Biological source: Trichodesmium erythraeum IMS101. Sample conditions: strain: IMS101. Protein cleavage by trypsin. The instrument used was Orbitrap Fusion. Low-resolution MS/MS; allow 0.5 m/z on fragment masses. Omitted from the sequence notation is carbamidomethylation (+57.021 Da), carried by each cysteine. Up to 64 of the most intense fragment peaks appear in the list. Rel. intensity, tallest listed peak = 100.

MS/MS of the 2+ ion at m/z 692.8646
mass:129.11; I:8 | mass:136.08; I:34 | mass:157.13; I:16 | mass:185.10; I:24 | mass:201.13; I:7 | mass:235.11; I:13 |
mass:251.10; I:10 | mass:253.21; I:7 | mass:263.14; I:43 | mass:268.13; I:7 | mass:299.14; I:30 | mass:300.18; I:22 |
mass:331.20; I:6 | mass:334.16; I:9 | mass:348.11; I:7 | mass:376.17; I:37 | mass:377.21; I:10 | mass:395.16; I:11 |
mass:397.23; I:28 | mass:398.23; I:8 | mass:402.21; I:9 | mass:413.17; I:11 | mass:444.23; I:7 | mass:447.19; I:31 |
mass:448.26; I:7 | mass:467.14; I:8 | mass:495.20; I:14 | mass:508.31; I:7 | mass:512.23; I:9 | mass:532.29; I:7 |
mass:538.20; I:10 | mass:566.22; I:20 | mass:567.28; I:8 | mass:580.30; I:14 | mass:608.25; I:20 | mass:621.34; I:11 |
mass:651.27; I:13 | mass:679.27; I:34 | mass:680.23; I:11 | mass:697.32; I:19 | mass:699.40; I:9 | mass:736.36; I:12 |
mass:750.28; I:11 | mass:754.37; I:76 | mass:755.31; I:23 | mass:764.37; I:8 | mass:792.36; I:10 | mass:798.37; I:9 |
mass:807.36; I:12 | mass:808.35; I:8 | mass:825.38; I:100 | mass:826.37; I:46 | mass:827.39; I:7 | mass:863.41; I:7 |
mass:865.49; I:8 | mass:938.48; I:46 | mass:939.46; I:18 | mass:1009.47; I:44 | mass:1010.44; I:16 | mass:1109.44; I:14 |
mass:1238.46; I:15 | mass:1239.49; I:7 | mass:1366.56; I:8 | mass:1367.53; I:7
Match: FDIALAGGQDHLK - confident
Modifications: none; Monoisotopic mass: 1383.7147 Da; Precursor mass error: -0.0 ppm; Matched intensity: 59%; Backbone bonds with an ion: 9 of 12; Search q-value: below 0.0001; From protein: Serine--glyoxylate transaminase (Tery_3167, Q10ZM9); Residues: 321-333; Organism: Trichodesmium erythraeum; Measured neutral mass: 1383.715 Da; Order not shown by the fragments: F1-D2, G8-Q9, H11-L12
Assigned peaks: 397.23 (y3); 512.23 (y4); 697.32 (y6); 754.37 (y7); 825.38 (y8); 413.17 (y8++); 938.48 (y9); 1009.47 (y10); 263.14 (b2); 376.17 (b3); 447.19 (b4); 1238.46 (b12); 129.11 (y1-H2O); 495.20 (y4-NH3); 736.36 (y7-H2O); 807.36 (y8-H2O); 235.11 (a2); 348.11 (a3); 532.29 (a5); 377.21 (b3 M+1); 398.23 (y3 M+1); 448.26 (b4 M+1); 755.31 (y7 M+1); 826.37 (y8 M+1); 939.46 (y9 M+1); 1010.44 (y10 M+1); 1239.49 (b12 M+1)